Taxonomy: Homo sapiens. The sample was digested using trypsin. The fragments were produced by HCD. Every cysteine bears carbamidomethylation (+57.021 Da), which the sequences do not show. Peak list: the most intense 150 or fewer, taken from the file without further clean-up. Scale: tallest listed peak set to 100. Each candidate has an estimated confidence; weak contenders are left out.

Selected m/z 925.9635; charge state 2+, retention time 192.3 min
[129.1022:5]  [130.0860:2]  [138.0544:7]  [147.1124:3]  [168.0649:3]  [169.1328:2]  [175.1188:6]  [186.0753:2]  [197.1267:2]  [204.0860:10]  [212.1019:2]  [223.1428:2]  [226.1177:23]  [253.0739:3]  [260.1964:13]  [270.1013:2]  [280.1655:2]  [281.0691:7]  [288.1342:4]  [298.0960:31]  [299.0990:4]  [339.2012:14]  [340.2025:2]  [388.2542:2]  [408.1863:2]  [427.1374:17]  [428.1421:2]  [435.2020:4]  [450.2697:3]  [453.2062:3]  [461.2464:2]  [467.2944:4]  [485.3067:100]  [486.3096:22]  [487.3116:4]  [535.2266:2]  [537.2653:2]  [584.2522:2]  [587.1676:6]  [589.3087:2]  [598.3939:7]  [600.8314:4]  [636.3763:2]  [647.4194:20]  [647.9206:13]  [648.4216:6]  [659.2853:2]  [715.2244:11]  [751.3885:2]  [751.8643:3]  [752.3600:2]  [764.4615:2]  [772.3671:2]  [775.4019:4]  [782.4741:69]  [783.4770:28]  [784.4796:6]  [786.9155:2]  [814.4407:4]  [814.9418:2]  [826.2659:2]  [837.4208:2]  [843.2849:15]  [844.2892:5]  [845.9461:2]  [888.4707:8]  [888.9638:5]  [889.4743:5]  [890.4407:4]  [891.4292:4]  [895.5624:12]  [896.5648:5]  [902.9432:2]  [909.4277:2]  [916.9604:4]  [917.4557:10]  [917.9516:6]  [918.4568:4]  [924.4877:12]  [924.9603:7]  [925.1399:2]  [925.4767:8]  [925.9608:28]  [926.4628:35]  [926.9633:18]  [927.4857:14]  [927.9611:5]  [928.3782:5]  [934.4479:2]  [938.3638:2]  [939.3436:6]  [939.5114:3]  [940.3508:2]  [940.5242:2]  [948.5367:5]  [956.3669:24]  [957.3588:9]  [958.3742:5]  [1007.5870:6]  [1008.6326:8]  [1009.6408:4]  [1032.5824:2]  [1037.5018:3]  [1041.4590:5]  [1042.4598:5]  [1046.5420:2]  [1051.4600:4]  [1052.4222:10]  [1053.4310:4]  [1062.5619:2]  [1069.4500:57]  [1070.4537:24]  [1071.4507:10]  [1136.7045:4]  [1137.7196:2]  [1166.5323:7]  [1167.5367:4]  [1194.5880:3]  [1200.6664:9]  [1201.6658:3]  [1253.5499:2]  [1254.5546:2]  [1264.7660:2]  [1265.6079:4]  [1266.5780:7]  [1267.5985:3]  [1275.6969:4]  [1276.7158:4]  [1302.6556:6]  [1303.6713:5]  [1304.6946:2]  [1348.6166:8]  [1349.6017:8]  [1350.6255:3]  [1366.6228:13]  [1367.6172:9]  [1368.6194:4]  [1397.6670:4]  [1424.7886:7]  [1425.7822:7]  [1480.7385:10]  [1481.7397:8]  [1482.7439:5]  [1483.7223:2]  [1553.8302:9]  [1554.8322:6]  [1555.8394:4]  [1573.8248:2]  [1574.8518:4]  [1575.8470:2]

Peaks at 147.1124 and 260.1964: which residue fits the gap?
gap=113.0840; residue=leucine or isoleucine (L/I); residue mass=113.0841

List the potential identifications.
CHECQQLLPSIPQLK
Estimated confidence: near certain, 99%

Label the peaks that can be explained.
129.1022 y1-H2O, 130.0860 y1-NH3, 147.1124 y1, 226.1177 internal-PQ, 260.1964 y2, 270.1013 a2, 298.0960 b2, 299.0990 b2 isotope, 339.2012 internal-IPQ, 340.2025 internal-IPQ isotope, 388.2542 y3, 427.1374 b3, 428.1421 b3 isotope, 467.2944 y4-H2O, 485.3067 y4, 486.3096 y4 isotope, 487.3116 y4 2nd isotope, 535.2266 b8^2, 587.1676 b4, 598.3939 y5, 715.2244 b5, 764.4615 y7-H2O, 782.4741 y7, 783.4770 y7 isotope, 784.4796 y7 2nd isotope, 826.2659 b6-NH3, 843.2849 b6, 844.2892 b6 isotope, 845.9461 y14^2, 895.5624 y8, 896.5648 y8 isotope, 916.9604 p-H2O^2, 917.4557 p-NH3^2, 917.9516 p-NH3^2 isotope, 918.4568 p-NH3^2 2nd isotope, 925.9608 p^2, 926.4628 p^2 isotope, 926.9633 p^2 2nd isotope, 928.3782 a7, 938.3638 b7-H2O, 939.3436 b7-NH3, 940.3508 b7-NH3 isotope, 956.3669 b7, 1008.6326 y9, 1009.6408 y9 isotope, 1041.4590 a8, 1042.4598 a8 isotope, 1052.4222 b8-NH3, 1053.4310 b8-NH3 isotope, 1069.4500 b8, 1070.4537 b8 isotope, 1071.4507 b8 2nd isotope, 1136.7045 y10, 1264.7660 y11, 1348.6166 b11-H2O, 1349.6017 b11-NH3, 1366.6228 b11, 1367.6172 b11 isotope, 1368.6194 b11 2nd isotope, 1424.7886 y12, 1425.7822 y12 isotope, 1553.8302 y13, 1554.8322 y13 isotope, 1555.8394 y13 2nd isotope

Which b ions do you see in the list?
b2, b3, b4, b5, b6, b7, b8 and b11.

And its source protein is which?
Aprataxin (APTX, Q7Z2E3), residues 333 to 347.